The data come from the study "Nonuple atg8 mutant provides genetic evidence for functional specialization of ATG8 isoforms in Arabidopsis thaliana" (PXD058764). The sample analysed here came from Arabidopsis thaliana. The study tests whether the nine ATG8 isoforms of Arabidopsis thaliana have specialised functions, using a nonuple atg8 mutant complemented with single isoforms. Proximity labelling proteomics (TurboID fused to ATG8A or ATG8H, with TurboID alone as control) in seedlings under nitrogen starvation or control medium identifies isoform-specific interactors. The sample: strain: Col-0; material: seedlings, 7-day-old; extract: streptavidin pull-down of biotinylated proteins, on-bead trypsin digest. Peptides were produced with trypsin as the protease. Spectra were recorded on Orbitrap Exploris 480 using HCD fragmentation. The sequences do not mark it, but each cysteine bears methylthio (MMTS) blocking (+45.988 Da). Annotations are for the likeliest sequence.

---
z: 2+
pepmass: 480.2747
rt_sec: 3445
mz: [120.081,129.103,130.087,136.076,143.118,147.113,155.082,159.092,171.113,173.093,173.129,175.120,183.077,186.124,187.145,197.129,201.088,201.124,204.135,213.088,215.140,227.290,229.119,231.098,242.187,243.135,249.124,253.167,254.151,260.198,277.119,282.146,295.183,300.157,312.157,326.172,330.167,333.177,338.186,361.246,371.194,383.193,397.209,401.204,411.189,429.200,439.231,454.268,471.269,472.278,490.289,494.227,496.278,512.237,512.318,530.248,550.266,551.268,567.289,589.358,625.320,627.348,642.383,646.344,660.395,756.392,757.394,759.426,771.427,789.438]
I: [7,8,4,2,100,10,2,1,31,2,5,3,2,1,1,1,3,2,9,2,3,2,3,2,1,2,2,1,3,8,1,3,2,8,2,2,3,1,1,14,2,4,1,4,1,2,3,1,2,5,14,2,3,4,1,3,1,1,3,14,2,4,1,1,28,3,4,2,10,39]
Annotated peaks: y1 +K at 147.113, y2 +L at 260.198, y3 +T at 361.246, y4 +E at 490.289, y5 +V at 589.358, y5++ at 295.183, y6 +A at 660.395, y7 +E at 789.438, b2 +GL at 171.113, b3 +E at 300.157, b4 +A at 371.194, y1-H2O at 129.103, y1-NH3 at 130.087, y2-H2O at 242.187, y4-H2O at 472.278, y6-H2O at 642.383, y7-H2O at 771.427, b3-H2O at 282.146, a2 at 143.118, precursor-H2O++ at 471.269, EA-CO internal at 173.093, EA-H2O internal at 183.077, TL-CO internal at 187.145, TL-H2O internal at 197.129, EA internal at 201.088, VE-CO internal at 201.124, ET-H2O internal at 213.088, TL internal at 215.140, VE internal at 229.119, ET internal at 231.098, LE internal at 243.135, VET-H2O internal at 312.157, VET internal at 330.167, AVET internal at 401.204, EAVE internal at 429.200
Best match: GLEAVETLK
Confidence: secure, 99%
Also possible: nothing close
PTMs: none | Molecular formula: C42H74N10O15 | Precursor mass error: +1.4 ppm | Intensity explained: 79% | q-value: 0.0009 | Measured neutral mass: 958.535 Da